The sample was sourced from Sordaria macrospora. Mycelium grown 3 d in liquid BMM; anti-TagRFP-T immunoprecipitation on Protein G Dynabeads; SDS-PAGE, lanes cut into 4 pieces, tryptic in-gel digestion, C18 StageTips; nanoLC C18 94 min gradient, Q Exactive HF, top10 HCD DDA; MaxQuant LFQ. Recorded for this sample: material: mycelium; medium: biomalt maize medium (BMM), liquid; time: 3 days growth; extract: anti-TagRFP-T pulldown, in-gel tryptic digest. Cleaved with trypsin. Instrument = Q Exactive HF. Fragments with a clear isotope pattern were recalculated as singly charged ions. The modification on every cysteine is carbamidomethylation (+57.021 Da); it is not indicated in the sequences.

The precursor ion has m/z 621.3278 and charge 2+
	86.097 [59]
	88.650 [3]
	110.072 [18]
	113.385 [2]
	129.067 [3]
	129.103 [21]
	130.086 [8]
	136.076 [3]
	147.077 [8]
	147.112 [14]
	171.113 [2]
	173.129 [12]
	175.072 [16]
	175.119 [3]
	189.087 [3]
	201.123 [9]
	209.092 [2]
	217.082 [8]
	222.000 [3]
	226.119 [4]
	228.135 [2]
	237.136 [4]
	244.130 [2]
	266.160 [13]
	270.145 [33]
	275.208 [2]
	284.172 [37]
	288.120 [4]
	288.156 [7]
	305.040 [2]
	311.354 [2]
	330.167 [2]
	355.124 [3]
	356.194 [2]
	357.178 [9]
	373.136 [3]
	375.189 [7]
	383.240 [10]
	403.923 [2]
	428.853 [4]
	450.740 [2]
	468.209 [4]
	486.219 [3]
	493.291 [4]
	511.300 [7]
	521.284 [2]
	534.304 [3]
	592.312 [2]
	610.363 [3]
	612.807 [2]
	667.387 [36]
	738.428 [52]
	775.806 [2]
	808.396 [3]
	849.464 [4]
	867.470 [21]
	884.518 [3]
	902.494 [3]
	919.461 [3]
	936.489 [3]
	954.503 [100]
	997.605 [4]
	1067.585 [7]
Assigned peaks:
y1 147.112
y2 284.172
y3 383.240
y4 511.300
y5 610.363
y6 667.387
y7 738.428
y8 867.470
y9 954.503
y10 1067.585
b2 175.072
b3 288.156
b4 375.189
y1-H2O 129.103
y1-NH3 130.086
y2-H2O 266.160
y4-H2O 493.291
y8-H2O 849.464
y9-H2O 936.489
b3-H2O 270.145
b4-H2O 357.178
b5-H2O 486.219
a2 147.077
internal AG 129.067
internal SI-CO 173.129
internal SE-CO 189.087
internal SI 201.123
internal SE 217.082
internal VQ 228.135
internal VH 237.136
internal SEA 288.120
internal ISE 330.167
internal AGVQ 356.194
immonium L/I 86.097
immonium H 110.072
Call: SSISEAGVQVHK
How sure: 0.99
Calculated mass: 1240.6412 Da
Mass error: -0.1 ppm
Backbone bonds with an ion: 10 of 11
Taxon: Sordaria macrospora
Neutral mass: 1240.641 Da